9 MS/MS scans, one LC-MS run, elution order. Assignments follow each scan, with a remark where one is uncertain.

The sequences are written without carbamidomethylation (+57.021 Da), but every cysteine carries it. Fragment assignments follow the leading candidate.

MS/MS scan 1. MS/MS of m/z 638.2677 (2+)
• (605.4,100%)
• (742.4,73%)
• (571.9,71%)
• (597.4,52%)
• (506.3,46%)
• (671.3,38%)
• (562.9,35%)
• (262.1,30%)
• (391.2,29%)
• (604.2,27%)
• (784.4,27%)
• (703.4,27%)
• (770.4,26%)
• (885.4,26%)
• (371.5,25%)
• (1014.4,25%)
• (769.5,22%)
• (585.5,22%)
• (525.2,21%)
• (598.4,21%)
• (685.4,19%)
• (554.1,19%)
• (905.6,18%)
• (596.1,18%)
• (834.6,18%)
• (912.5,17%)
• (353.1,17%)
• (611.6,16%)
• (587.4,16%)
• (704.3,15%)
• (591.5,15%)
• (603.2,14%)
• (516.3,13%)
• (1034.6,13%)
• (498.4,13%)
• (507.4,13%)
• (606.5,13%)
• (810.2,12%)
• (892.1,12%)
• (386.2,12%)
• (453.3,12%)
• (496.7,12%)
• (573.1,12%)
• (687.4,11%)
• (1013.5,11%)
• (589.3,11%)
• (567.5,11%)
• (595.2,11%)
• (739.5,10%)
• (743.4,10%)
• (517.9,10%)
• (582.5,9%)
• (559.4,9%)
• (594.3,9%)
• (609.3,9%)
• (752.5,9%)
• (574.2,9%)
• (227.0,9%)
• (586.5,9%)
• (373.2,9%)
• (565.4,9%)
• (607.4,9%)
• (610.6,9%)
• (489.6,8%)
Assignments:
605.4 → y5
742.4 → y6
506.3 → y4
671.3 → b6
262.1 → y2
391.2 → y3
770.4 → b7
885.4 → b8
1014.4 → b9
905.6 → y7
353.1 → b4-H2O
587.4 → y5-H2O
516.3 → b5-H2O
507.4 → y4 isotope
606.5 → y5 isotope
453.3 → y7 2+
743.4 → y6 isotope
227.0 → b2
Candidates: {"D(-18.01)EGSYHVDESR": "favoured, 75%", "DE(-18.01)GSYHVDESR": "outside chance, 15%"}
The site of the modification is ambiguous.
Observed mass: 1274.521 Da

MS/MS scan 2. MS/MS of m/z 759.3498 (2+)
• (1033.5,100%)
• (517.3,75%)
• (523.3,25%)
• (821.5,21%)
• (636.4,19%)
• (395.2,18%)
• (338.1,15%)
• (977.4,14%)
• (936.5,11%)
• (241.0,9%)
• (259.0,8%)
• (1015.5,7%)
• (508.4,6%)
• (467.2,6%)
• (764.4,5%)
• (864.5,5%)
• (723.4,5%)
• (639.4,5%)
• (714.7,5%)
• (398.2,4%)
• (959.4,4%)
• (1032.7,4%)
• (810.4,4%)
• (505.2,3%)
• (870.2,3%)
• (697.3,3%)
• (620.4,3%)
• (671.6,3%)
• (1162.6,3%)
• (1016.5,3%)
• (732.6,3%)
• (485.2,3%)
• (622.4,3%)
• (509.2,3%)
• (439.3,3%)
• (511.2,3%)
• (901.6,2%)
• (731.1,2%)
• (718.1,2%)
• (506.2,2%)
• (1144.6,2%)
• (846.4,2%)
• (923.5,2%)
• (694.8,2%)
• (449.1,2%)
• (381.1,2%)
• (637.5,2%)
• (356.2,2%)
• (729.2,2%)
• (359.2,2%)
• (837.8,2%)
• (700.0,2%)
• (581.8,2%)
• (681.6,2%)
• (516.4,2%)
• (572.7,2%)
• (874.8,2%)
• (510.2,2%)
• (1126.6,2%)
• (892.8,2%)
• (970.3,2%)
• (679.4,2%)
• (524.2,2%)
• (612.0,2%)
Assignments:
1033.5 → y9
517.3 → y9 2+
523.3 → y4
821.5 → y7
636.4 → y5
395.2 → y3
338.1 → b3-H2O or y2
977.4 → b9-H2O
936.5 → y8
467.2 → b4-H2O
764.4 → y6
864.5 → b8-H2O
505.2 → y4-H2O
697.3 → b6
485.2 → b4
1144.6 → y10-H2O
637.5 → y5 isotope
356.2 → b3
524.2 → y4 isotope
Candidates: {"EPEEPN(+0.98)GQIQGYR": "secure, 99%"}
Explained intensity: 71%
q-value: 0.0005
Observed mass: 1516.685 Da

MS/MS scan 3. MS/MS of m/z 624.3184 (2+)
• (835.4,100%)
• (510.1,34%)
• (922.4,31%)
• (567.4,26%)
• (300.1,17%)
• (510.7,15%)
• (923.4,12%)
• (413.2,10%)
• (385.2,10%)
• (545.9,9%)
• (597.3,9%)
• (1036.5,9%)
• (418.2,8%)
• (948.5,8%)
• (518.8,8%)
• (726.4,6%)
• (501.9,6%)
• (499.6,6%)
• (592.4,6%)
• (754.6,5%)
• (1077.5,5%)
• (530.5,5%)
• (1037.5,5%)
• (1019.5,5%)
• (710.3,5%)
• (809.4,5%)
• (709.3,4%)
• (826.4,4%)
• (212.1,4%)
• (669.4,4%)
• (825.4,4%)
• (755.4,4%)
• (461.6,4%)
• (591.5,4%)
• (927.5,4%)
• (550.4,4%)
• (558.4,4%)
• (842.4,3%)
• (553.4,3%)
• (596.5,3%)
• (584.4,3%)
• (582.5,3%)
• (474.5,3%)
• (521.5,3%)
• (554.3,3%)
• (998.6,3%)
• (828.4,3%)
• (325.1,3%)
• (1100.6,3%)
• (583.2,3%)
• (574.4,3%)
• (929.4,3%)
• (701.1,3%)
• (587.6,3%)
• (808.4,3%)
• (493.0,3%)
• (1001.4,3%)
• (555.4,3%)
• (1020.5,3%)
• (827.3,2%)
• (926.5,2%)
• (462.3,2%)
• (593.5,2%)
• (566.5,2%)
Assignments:
835.4 → y7
300.1 → b3
413.2 → b4
385.2 → a4
418.2 → y7 2+
948.5 → y8
1077.5 → y9
Candidates: {"VAEIPFNS(+27.99)TNK": "uncertain, 55%", "VAEIPFNST(+27.99)NK": "outside chance, 30%", "anything else": "outside chance, 15%"}
The site of the modification is ambiguous.
Observed mass: 1246.622 Da

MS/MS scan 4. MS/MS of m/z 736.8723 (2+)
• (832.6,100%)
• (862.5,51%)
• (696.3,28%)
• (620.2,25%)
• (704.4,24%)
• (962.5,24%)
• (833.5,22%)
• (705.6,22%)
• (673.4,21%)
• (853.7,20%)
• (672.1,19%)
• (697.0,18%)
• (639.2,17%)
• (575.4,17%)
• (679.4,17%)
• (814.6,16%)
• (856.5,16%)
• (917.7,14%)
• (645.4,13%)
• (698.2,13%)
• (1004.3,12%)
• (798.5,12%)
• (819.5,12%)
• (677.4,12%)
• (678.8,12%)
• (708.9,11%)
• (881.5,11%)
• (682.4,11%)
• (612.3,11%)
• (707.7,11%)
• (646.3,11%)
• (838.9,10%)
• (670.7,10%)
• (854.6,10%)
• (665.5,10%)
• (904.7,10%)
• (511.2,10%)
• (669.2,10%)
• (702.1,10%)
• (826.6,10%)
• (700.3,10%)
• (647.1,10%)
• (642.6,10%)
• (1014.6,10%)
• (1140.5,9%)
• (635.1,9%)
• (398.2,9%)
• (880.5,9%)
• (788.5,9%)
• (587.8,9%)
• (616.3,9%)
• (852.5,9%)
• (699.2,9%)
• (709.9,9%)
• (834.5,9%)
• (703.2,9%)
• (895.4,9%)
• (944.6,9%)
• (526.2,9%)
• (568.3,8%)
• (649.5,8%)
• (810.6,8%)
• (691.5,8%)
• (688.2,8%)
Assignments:
962.5 → y10
639.2 → b7
575.4 → y5
511.2 → b5
1140.5 → b12
398.2 → b4
568.3 → b6
Candidates: {"(+27.99)-SPQGLGASTAEISAR": "favoured, 80%", "S(+27.99)PQGLGASTAEISAR": "outside chance, 10%"}
The site of the modification is ambiguous.
Observed mass: 1471.730 Da

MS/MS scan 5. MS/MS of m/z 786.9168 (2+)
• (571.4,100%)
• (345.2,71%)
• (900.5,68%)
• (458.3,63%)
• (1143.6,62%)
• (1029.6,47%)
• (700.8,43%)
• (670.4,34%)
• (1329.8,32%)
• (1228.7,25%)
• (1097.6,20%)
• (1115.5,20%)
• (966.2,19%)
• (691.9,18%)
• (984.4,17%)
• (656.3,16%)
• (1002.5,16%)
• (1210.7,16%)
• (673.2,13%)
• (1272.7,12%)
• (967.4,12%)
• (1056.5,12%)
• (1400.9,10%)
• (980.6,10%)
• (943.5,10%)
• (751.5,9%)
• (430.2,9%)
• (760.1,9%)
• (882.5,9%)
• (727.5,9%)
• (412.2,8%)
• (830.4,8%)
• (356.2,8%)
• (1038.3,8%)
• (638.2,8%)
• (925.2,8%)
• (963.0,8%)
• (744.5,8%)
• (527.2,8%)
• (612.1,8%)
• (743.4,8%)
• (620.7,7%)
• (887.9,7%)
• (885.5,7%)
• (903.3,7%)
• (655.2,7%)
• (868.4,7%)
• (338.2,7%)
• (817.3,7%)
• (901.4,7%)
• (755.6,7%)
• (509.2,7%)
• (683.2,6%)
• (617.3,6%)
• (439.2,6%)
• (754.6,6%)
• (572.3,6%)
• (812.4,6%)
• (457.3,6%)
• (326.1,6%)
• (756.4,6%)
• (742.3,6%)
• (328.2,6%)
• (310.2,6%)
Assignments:
571.4 → y5
345.2 → y3
900.5 → y8
458.3 → y4
1143.6 → y10
1029.6 → y9
700.8 → y13 2+
670.4 → y6
1329.8 → y12
1228.7 → b12
1097.6 → b11-H2O
1115.5 → b11
691.9 → y13-H2O 2+
984.4 → b10-H2O
656.3 → b7-NH3
1002.5 → b10
1210.7 → b12-H2O
673.2 → b7
1272.7 → y11
1400.9 → y13
430.2 → b5
882.5 → y8-H2O
727.5 → y14-H2O 2+
412.2 → b5-H2O
527.2 → b6-NH3
903.3 → b9
655.2 → b7-H2O
901.4 → y8 isotope
754.6 → y7-NH3
572.3 → y5 isotope
328.2 → y3-NH3
Candidates: {"TAAGENEETVIIGLR": "secure, 99%"}
Explained intensity: 75%
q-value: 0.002
Observed mass: 1571.819 Da

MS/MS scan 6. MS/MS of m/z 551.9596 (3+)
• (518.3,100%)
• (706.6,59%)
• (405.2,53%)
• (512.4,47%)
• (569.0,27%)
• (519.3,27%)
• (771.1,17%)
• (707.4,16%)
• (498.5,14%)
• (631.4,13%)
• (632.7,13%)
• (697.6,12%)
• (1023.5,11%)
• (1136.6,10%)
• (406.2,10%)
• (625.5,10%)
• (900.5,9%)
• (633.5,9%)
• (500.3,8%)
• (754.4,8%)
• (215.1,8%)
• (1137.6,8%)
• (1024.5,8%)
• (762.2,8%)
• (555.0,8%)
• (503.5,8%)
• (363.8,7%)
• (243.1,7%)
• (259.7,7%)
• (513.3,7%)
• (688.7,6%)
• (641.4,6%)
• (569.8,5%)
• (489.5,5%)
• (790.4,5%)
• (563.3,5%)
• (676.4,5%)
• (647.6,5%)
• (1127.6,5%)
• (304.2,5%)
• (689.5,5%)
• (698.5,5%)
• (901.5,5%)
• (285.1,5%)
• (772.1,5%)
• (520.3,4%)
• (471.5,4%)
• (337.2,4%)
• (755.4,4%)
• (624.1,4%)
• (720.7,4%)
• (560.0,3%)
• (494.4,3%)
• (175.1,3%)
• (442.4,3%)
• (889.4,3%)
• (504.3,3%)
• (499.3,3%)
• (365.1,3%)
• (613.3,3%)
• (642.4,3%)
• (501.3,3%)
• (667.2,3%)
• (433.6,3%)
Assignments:
518.3 → y4
706.6 → y12 2+
405.2 → y3
512.4 → b9 2+
569.0 → b10 2+
519.3 → y4 isotope
771.1 → y13 2+
498.5 → y9-H2O 2+
631.4 → y5
632.7 → y11 2+
697.6 → y12-H2O 2+
1023.5 → b9
1136.6 → b10
406.2 → y3 isotope
625.5 → b11 2+
900.5 → y8
500.3 → y4-H2O
754.4 → b6
215.1 → a2
1137.6 → b10 isotope
1024.5 → b9 isotope
243.1 → b2
259.7 → y4 2+
641.4 → b5
1127.6 → y10
304.2 → y2
901.5 → y8 isotope
755.4 → b6 isotope
175.1 → y1
642.4 → b5 isotope
Candidates: {"LEFHNIET(-18.01)GIITER": "uncertain, 60%", "LEFHNIE(-18.01)TGIITER": "outside chance, 30%"}
The site of the modification is ambiguous.
Observed mass: 1652.857 Da

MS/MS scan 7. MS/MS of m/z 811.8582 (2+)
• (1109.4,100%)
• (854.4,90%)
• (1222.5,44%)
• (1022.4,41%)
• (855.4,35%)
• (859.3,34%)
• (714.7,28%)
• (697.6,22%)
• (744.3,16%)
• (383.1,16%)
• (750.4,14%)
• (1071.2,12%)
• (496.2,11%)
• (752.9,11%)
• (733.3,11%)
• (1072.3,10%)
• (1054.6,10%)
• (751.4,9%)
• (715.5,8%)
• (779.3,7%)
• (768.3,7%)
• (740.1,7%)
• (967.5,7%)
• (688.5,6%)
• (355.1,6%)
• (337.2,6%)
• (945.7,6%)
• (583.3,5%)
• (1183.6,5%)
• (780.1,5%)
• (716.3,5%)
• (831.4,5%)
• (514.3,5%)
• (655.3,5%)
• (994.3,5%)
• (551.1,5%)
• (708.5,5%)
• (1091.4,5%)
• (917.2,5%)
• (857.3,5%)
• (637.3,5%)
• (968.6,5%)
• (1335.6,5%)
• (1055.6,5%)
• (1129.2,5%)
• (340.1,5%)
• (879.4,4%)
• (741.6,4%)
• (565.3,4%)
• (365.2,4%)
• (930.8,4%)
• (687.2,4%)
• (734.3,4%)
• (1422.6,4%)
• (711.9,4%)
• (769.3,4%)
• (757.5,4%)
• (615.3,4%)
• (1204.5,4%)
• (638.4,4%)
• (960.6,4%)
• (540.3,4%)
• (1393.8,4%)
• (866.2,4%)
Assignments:
1109.4 → y9
1222.5 → y10
1022.4 → y8
859.3 → y7
744.3 → y6
383.1 → b4-H2O
496.2 → b5-H2O
583.3 → b6-H2O
514.3 → b5
1091.4 → y9-H2O
1335.6 → y11
879.4 → b8
687.2 → y5
1422.6 → y12
711.9 → y12 2+
1204.5 → y10-H2O
Candidates: {"EASILSYDGS(+27.99)MYMK": "favoured, 80%", "anything else": "outside chance, 20%"}
Observed mass: 1621.702 Da

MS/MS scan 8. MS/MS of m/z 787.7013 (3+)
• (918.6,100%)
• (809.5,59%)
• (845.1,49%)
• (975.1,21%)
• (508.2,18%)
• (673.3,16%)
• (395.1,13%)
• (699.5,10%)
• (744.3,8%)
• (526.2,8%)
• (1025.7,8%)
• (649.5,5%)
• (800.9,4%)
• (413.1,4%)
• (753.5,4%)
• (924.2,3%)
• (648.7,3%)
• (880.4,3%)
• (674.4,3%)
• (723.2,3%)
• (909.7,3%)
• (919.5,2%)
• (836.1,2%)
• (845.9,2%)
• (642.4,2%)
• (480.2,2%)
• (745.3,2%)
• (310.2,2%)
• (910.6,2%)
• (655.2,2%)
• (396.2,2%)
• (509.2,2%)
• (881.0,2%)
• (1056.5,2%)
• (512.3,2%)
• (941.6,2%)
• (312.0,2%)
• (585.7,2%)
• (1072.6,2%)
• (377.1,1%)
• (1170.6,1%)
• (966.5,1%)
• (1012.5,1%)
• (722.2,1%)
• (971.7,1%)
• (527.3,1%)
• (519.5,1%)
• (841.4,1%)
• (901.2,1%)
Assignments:
918.6 → y15 2+
809.5 → y13 2+
845.1 → y14 2+
975.1 → y16 2+
508.2 → b5-H2O
673.3 → b6
395.1 → b4-H2O
699.5 → y11 2+
744.3 → b7
526.2 → b5
1025.7 → y17 2+
413.1 → b4
674.4 → b6 isotope
836.1 → y14-H2O 2+
642.4 → y10 2+
745.3 → b7 isotope
396.2 → b4-H2O isotope
509.2 → b5-H2O isotope
527.3 → b5 isotope
Candidates: {"(+27.99)-GPETLFAGYNLNDNEWHTVR": "probable, 90%"}
Explained intensity: 84%
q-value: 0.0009
Observed mass: 2360.082 Da

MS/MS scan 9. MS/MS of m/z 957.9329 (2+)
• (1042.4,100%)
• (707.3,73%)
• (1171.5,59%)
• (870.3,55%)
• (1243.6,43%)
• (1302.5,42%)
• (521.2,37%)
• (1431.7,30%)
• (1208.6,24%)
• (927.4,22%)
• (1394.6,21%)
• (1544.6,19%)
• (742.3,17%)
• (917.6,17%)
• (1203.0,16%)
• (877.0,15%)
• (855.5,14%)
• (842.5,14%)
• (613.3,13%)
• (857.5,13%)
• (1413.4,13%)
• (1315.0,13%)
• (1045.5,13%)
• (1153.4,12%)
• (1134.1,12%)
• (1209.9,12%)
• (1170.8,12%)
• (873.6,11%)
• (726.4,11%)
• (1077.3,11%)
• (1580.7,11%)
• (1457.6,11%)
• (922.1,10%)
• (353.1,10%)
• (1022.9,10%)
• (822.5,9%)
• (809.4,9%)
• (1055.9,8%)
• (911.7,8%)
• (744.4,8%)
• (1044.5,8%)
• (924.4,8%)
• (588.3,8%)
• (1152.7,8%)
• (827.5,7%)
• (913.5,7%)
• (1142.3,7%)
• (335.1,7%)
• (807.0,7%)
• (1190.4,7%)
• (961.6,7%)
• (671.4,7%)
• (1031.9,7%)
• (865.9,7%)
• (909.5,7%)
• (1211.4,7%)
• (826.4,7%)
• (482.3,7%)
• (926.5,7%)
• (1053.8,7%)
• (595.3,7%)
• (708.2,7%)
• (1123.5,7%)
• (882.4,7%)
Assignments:
1042.4 → y7
707.3 → y4
1171.5 → y8
870.3 → y5
1302.5 → y9
521.2 → y3
1431.7 → y10
1208.6 → b11
927.4 → y6
1394.6 → b12
1544.6 → y11
855.5 → b8-H2O
613.3 → b6
1413.4 → y10-H2O
1045.5 → b10
1153.4 → y8-H2O
726.4 → b7-H2O
1580.7 → b13
353.1 → b4-H2O
822.5 → y12 2+
744.4 → b7
913.5 → y14-H2O 2+
335.1 → y2
1190.4 → b11-H2O
865.9 → y13 2+
909.5 → y6-H2O
595.3 → b6-H2O
708.2 → y4 isotope
Candidates: {"AISVLEMEN(+0.98)GYWWCR": "secure, 99%"}
Explained intensity: 63%
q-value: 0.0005
Observed mass: 1913.851 Da

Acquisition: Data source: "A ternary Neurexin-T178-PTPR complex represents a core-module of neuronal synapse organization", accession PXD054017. The study covers Mus musculus and Rattus norvegicus. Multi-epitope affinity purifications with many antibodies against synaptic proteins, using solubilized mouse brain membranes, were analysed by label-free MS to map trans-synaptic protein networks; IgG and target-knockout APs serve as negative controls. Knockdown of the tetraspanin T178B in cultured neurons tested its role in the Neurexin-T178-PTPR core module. Conditions of this sample: material: brain membrane fraction; treatment: affinity purification with anti-NRX1-3; method: Orbitrap Elite, CID top10. Enzyme: trypsin. Acquired with CID fragmentation. Fragment tolerance: 0.5 m/z.